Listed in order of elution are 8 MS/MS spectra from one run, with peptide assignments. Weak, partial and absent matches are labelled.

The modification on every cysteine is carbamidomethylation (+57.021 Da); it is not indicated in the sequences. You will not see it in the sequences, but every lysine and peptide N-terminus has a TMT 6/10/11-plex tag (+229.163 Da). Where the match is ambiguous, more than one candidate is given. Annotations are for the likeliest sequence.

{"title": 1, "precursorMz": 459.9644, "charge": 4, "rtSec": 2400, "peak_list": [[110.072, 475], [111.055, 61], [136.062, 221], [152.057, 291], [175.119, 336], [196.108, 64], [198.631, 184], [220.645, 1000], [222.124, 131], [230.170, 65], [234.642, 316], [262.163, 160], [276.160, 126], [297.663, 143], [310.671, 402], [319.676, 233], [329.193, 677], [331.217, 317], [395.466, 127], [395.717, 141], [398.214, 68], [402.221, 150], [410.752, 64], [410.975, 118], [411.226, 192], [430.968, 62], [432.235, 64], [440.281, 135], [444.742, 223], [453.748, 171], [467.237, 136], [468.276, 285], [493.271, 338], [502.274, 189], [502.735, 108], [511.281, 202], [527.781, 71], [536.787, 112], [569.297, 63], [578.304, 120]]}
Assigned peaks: {"y1": 175.12, "y3": 329.19, "y9++": 502.74, "b1": 331.22, "b2": 468.28, "b2++": 234.64, "y4-H3PO4": 398.21, "y9-H3PO4++": 453.75, "y10-H3PO4++": 502.27, "b3-H2O++": 276.16, "b4-H3PO4++": 319.68, "a2": 440.28, "immonium H": 110.07, "intact tag": 230.17}
Peptide: THTS[+79.9663]PPRAPSS[+79.9663]PGR (0.45); or THT[+79.9663]SPPRAPSS[+79.9663]PGR (0.45)
Measured neutral mass: 1835.828 Da

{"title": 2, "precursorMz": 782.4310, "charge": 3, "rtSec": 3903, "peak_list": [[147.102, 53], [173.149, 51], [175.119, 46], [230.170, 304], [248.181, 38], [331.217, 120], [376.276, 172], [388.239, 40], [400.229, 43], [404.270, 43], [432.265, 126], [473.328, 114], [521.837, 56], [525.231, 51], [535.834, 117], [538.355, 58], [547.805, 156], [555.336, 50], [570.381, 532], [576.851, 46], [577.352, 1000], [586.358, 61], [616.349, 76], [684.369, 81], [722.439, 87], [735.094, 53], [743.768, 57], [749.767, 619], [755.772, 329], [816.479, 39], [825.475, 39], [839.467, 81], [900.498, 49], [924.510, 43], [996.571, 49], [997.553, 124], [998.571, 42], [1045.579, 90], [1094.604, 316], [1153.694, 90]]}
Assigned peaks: {"y1": 376.28, "y2": 473.33, "y3": 570.38, "y7": 900.50, "y8": 997.55, "y9": 1094.60, "y9++": 547.81, "b1": 331.22, "b2": 432.27, "b4": 616.35, "b6++": 535.83, "y12-H3PO4++": 816.48, "b7-H3PO4": 1153.69, "b7-H3PO4++": 577.35, "b13-H3PO4++": 839.47, "a2": 404.27, "precursor-H3PO4+++": 749.77, "internal-PPGSGE": 525.23, "intact tag": 230.17}
Peptide: TTPSPKT[+79.9663]PPGSGEPPK (0.99)
Measured neutral mass: 2344.271 Da
Order not fixed by the main ion series: P3-S4, P5-K6, G10-E13

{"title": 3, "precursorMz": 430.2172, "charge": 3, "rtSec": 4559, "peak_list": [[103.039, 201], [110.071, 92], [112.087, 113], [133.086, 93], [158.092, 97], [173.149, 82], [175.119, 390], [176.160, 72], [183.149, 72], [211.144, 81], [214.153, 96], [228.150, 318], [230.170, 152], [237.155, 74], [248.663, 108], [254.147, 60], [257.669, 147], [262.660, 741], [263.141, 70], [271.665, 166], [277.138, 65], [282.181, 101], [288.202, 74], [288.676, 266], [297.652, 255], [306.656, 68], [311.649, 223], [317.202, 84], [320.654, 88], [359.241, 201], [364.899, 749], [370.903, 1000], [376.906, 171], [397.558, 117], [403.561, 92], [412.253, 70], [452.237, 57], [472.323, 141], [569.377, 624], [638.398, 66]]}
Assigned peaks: {"y1": 175.12, "y2": 288.20, "y3": 359.24, "y4": 472.32, "y5": 569.38, "b2++": 277.14, "y1-NH3": 158.09, "y6-H3PO4": 638.40, "b2-H3PO4++": 228.15, "b3-H3PO4++": 311.65, "b6-H3PO4++": 452.24, "precursor-H3PO4+++": 397.56, "internal-PLA": 282.18, "immonium R-NH3": 112.09, "intact tag": 230.17}
Peptide: S[+79.9663]RS[+79.9663]PLAIR (0.98)
Measured neutral mass: 1287.630 Da
Order not fixed by the main ion series: S1-R2

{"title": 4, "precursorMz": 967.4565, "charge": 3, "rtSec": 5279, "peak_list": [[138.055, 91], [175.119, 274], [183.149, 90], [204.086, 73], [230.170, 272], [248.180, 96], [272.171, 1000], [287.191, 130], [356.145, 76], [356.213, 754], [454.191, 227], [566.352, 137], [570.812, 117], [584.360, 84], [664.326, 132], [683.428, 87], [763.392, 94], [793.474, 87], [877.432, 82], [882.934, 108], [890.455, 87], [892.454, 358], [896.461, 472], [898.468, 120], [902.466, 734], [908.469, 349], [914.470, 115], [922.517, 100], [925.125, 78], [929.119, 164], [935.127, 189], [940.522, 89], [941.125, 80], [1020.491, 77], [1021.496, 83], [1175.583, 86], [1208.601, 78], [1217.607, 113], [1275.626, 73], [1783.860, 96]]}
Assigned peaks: {"y1": 175.12, "y2": 272.17, "b1": 287.19, "b2": 454.19, "b4": 664.33, "b5": 763.39, "b7": 1020.49, "y8-H3PO4++": 570.81, "b2-H3PO4": 356.21, "b4-H3PO4": 566.35, "b6-H3PO4": 793.47, "b7-H3PO4": 922.52, "internal-EPE": 356.15, "internal-EPK": 584.36, "intact tag": 230.17, "b7 isotope": 1021.50}
Peptide: GS[+79.9663]PIVQEPEEASEPKEESS[+79.9663]PR (0.80); or GS[+79.9663]PIVQEPEEASEPKEES[+79.9663]SPR (0.10)
Measured neutral mass: 2899.348 Da

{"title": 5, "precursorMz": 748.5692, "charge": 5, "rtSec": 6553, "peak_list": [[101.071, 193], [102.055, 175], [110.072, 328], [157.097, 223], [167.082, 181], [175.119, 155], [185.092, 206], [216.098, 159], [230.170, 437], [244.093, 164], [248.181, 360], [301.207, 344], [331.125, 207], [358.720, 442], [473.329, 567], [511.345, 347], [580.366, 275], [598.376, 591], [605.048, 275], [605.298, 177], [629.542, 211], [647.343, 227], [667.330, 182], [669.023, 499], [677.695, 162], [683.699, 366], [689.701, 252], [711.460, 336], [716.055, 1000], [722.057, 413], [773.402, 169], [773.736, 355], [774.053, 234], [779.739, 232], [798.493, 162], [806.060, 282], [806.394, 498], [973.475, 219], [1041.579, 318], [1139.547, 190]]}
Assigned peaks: {"y2": 473.33, "b1": 301.21, "b3": 511.35, "b4": 598.38, "b5": 711.46, "b6": 798.49, "b8": 1041.58, "b4-H2O": 580.37, "internal-SQD": 331.13, "immonium Q": 101.07, "intact tag": 230.17}
Peptide: APISLSQDPS[+79.9663]PPLNGSTTSCGPDRRTPS[+79.9663]PK (0.20); or APISLSQDPSPPLNGSTTSCGPDRRT[+79.9663]PS[+79.9663]PK (0.10)
Measured neutral mass: 3737.810 Da

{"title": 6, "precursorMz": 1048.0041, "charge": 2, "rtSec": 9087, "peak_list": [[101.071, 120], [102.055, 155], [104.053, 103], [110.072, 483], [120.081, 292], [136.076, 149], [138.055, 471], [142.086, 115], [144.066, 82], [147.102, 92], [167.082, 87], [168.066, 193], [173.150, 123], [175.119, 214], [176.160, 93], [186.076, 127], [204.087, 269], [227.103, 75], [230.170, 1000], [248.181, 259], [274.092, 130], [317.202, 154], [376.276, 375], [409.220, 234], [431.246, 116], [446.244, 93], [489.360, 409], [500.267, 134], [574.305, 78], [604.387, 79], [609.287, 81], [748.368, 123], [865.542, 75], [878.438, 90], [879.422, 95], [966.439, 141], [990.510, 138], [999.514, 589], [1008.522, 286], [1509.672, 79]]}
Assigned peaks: {"y1": 376.28, "y2": 489.36, "y3": 604.39, "b1": 317.20, "b2": 431.25, "b3-H3PO4": 500.27, "immonium E": 102.06, "immonium F": 120.08, "intact tag": 230.17}
Peptide: SNS[+79.9663]SEASSGDFLDLK (0.70); or SNSS[+79.9663]EASSGDFLDLK (0.15)
Measured neutral mass: 2093.994 Da

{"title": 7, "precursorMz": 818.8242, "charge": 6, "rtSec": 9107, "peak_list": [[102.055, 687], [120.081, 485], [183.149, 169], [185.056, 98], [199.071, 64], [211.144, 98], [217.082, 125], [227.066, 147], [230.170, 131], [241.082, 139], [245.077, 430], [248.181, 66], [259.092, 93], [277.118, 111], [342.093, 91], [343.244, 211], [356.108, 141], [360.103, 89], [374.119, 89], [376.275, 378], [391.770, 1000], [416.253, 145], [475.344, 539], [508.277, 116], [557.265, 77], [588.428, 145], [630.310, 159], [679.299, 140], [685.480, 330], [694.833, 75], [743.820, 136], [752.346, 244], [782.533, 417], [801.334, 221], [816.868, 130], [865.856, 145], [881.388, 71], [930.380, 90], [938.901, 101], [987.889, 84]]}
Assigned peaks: {"y1": 376.28, "y2": 475.34, "y3": 588.43, "y4": 685.48, "y4++": 343.24, "y5": 782.53, "y5++": 391.77, "b3++": 416.25, "b5++": 557.27, "b7++": 679.30, "b8++": 743.82, "b9++": 801.33, "b10++": 865.86, "b11++": 930.38, "b12++": 987.89, "b5-H3PO4++": 508.28, "b7-H3PO4++": 630.31, "b8-H3PO4++": 694.83, "b9-H3PO4++": 752.35, "b10-H3PO4++": 816.87, "b11-H3PO4++": 881.39, "b12-H3PO4++": 938.90, "internal-PI-CO": 183.15, "internal-PI": 211.14, "internal-ED-CO": 217.08, "internal-ED-H2O": 227.07, "internal-EE-H2O": 241.08, "internal-ED": 245.08, "internal-EE": 259.09, "internal-EF": 277.12, "internal-DED-H2O": 342.09, "internal-EDE-H2O": 356.11, "internal-DED": 360.10, "internal-EDE": 374.12, "immonium E": 102.06, "immonium F": 120.08, "intact tag": 230.17}
Peptide: KEDS[+79.9663]DEDEDEEDEDDS[+79.9663]DEDEDDEEEDEFEPPIVK (0.90)
Measured neutral mass: 4906.902 Da
Order not fixed by the main ion series: K1-D3, S4-D5, E6-D7, E13-E29

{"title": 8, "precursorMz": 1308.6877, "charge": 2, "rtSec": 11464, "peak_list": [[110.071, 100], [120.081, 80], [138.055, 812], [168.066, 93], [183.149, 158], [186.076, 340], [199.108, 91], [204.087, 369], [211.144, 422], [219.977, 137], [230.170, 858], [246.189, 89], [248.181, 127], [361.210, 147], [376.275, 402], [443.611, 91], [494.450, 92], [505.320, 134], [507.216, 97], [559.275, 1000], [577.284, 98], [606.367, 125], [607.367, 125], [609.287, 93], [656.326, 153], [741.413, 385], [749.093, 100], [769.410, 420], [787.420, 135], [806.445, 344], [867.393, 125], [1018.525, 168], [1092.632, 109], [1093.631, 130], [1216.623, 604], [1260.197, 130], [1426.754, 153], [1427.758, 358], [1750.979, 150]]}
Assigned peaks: {"y1": 376.28, "y2": 505.32, "y3": 606.37, "y5": 806.45, "y7": 1018.53, "y9": 1216.62, "y11": 1426.75, "b1": 361.21, "b5": 867.39, "b3-H3PO4": 559.28, "b4-H3PO4": 656.33, "b5-H3PO4": 769.41, "b8-H3PO4": 1092.63, "internal-PI-CO": 183.15, "internal-PT": 199.11, "internal-PI": 211.14, "intact tag": 230.17, "b8-H3PO4 isotope": 1093.63}
Peptide: MES[+79.9663]PIPILPLPTPDAETEK (0.99)
Measured neutral mass: 2615.361 Da
Order not fixed by the main ion series: E2-I5, P6-L8, P9-L10, P11-T12, P13-D14, A15-E16

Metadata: Species: Mus musculus. Phosphoproteomics of mouse models of neurodegeneration (CK-p25, 5XFAD, Tau P301S) in hippocampus and cortex, compared with wild-type or control mice. TMT-multiplexed peptides were enriched for phosphotyrosine, MAPK/CDK substrate motifs or global phosphopeptides. Sample details: method: TMT labelled, phosphopeptide enrichment, LC-MS/MS. The peptides come from proteins digested with trypsin. The experiment used HCD for fragmentation.